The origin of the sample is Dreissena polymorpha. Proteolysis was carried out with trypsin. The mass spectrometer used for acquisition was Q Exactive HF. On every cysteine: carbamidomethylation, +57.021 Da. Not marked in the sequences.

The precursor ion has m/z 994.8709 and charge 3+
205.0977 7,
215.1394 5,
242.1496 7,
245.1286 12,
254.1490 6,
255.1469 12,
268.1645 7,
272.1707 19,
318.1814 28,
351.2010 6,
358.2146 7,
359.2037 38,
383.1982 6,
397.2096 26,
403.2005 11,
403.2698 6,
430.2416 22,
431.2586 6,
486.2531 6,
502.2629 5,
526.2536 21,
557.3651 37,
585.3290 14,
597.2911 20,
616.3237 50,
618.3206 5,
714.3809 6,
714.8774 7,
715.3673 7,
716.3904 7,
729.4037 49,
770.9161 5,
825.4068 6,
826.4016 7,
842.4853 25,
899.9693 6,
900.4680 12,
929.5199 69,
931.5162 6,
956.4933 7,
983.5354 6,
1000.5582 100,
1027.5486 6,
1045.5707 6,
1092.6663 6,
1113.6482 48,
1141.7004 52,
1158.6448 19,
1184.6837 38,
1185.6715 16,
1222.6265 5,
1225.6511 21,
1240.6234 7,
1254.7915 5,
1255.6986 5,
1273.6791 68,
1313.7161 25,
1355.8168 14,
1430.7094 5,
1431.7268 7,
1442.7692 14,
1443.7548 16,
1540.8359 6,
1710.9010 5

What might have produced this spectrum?
#1 FGLIQTQKELDPGLEEAIASLIWASPR, probability 99%

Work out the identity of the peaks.
mz,ion
205.0977,b2
242.1496,int IQ
255.1469,y2-17
268.1645,int PGL
272.1707,y2
318.1814,b3
359.2037,y3
397.2096,int PGLE
403.2698,a4
430.2416,y4
431.2586,b4
486.2531,int KELD
526.2536,int PGLEE
597.2911,int PGLEEA
616.3237,y5
714.3809,b13^2
714.8774,b13^2 isotope
729.4037,y6
770.9161,b14^2
842.4853,y7
899.9693,b16^2
900.4680,b16^2 isotope
929.5199,y8
983.5354,y9-17
1000.5582,y9
1027.5486,b19^2
1045.5707,b9
1113.6482,y10
1158.6448,b10
1184.6837,y11
1273.6791,b11
1313.7161,y12
1442.7692,y13
1540.8359,b14

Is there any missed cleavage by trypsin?
1, C-terminal to K8.

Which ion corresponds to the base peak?
Ion: y9. m/z: 1000.5582. Corresponds to the last 9 residues (ASLIWASPR), charge 1+.

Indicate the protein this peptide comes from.
IST1 homolog (DPMN_050532, A0A9D4CHE0), residues 83 to 109; the same sequence is also encoded elsewhere (other genes: 3).